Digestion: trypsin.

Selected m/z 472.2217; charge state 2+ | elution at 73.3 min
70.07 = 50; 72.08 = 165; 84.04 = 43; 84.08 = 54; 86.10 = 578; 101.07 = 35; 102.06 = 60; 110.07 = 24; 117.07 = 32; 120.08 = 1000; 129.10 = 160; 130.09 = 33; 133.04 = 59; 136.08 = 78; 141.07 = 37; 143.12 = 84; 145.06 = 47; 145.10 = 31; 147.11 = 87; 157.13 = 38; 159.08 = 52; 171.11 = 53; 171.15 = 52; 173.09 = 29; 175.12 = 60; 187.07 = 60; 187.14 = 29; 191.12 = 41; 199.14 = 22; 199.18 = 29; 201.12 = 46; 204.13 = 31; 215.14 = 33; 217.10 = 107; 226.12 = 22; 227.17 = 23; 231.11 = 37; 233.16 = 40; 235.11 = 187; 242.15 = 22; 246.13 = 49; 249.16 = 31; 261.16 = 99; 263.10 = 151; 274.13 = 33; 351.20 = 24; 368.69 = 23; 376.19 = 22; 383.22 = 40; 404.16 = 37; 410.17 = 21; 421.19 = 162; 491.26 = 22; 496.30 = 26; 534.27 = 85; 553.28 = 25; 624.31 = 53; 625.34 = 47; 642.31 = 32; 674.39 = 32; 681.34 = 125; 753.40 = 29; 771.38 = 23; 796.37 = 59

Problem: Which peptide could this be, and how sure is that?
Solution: FDFLC[Carbamidomethyl]NK
ID confidence: 99%

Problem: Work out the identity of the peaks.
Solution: 147.11 y1 | 261.16 y2 | 421.19 y3 | 534.27 y4 | 681.34 y5 | 796.37 y6 | 263.10 b2 | 410.17 b3 | 129.10 y1-H2O | 130.09 y1-NH3 | 404.16 y3-NH3 | 235.11 a2 | 376.19 DFL internal | 84.08 imm(K-NH3) | 86.10 imm(L/I) | 120.08 imm(F) | 133.04 imm(C(cam))

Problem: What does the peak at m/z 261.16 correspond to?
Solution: That's y2 at m/z 261.16, in other words the last 2 residues (NK), charge 1+.

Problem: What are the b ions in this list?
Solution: b2 and b3.